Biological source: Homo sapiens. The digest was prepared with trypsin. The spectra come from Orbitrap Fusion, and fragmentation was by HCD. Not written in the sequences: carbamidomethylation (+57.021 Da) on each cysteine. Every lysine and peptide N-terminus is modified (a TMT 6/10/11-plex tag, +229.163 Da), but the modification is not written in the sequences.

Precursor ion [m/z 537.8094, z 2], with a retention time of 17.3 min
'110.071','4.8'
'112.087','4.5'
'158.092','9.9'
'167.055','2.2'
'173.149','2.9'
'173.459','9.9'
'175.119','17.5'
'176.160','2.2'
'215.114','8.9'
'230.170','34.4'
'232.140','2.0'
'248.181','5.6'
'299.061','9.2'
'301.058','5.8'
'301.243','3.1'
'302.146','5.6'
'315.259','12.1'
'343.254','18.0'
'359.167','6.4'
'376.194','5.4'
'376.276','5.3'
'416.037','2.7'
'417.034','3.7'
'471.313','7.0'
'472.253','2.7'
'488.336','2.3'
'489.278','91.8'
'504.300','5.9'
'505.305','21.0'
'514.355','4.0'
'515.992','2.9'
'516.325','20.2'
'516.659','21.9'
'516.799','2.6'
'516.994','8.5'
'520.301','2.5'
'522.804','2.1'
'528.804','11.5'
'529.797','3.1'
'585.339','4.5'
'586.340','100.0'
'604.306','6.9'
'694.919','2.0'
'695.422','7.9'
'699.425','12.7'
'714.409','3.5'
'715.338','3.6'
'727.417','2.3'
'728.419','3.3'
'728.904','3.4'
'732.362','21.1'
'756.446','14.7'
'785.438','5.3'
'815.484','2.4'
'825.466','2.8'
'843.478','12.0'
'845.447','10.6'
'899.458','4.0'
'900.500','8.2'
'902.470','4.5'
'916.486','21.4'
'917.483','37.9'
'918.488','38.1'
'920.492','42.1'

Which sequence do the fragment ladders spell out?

In neutral form, the 2+ precursor at m/z 537.8094 has a mass of 1073.604 Da.

y ions read from the C-terminal end; the starting point is water plus a proton (19.018):
y1 175.119: +156.101 = R
y2 232.140: +57.021 = G
y4 376.194: +144.054 = a gap (could be G + S, in either order)
y5 489.278: +113.084 = L/I
y6 604.306: +115.028 = D
y7 732.362: +128.056 = Q
Delta mass, final y ion to intact peptide (MH+): 342.25 = L/I with the terminal +229.16

b ions read from the N-terminal end; the starting point is a proton (1.007):
b1 343.254: +342.247 = L/I with the terminal +229.16
b2 471.313: +128.059 = Q
b3 586.340: +115.027 = D
b4 699.425: +113.085 = L/I
b5 756.446: +57.021 = G
b6 843.478: +87.032 = S
b7 900.500: +57.022 = G
From the last b ion to the whole peptide (MH+ - H2O): 156.10 = R

Peptide match IQDIGSGR; calc. mass 1073.603 Da. Note that the steps do not separate L from I.

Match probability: 99%
Ion assignments: 175.119 y1, 232.140 y2, 376.194 y4, 489.278 y5, 604.306 y6, 732.362 y7, 343.254 b1, 471.313 b2, 586.340 b3, 699.425 b4, 756.446 b5, 843.478 b6, 900.500 b7, 158.092 y1-17, 215.114 y2-17, 302.146 y3-17, 359.167 y4-17, 472.253 y5-17, 715.338 y7-17, 825.466 b6-18, 315.259 a1, 815.484 a6, 528.804 prec-18^2+, 112.087 immonium R-17, 230.170 whole tag